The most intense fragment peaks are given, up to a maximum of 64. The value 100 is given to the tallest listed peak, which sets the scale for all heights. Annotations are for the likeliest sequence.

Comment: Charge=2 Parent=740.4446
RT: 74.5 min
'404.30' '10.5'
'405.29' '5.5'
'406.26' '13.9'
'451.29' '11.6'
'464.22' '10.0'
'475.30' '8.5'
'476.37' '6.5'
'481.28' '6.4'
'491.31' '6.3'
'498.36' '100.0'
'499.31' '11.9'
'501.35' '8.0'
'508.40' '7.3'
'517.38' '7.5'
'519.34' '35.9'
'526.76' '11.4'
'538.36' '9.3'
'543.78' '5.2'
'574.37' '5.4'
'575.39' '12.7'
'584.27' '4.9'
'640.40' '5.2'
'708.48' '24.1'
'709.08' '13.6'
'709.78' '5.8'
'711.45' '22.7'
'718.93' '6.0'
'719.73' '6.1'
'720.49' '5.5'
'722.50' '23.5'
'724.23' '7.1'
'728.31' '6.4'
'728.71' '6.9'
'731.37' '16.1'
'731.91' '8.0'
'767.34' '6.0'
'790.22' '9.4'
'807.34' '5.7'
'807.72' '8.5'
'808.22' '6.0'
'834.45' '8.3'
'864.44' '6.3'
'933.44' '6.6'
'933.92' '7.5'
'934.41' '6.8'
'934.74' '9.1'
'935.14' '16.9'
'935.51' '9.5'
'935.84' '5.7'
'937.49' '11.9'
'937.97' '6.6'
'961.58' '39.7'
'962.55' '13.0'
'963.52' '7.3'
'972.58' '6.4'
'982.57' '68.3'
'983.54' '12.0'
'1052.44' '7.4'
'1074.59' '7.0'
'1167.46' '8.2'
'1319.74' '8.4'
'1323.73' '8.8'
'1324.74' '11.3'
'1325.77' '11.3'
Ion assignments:
  498.36 y4
  982.57 b7
  961.58 y9
  519.34 b2
  731.37 prec-H2O²⁺
  406.26 b1
  962.55 y9+i
  983.54 b7+i
  499.31 y4+i
  501.35 b2-H2O
  1074.59 y10
  864.44 y8
  491.31 a2
  767.34 y7
Ranked matches:
1) (+304.21)-TLPPGPDPLLR, probability 98%
PTMs: a TMTpro tag on the N-terminus | Share of listed intensity explained: 43% | Bond coverage: 5 of 10 | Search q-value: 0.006 | Source protein: Pro-interleukin-16 (IL16, Q14005) | Position in protein: 933-943 | Organism: Homo sapiens | Observed mass: 1478.875 Da

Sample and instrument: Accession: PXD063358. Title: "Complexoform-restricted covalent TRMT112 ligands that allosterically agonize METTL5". Sample species: Homo sapiens. Experimental condition: strain: Ramos; material: cells; extract: streptavidin enrichment of probe-labelled proteins (protein-directed ABPP); method: TMT multiplex, MS3, Orbitrap; multiplexed conditions: DMSO or competitors FWG-1A, FWG-1B, FWG-2A, FWG-2B (50 µM, 3 h) followed by alkyne probes FWG-3A, FWG-3B, FWG-4A, FWG-4B (10 µM, 1 h); fraction: 07. Digest: trypsin. These are CID spectra. Expect fragment mass errors of up to 0.5 m/z.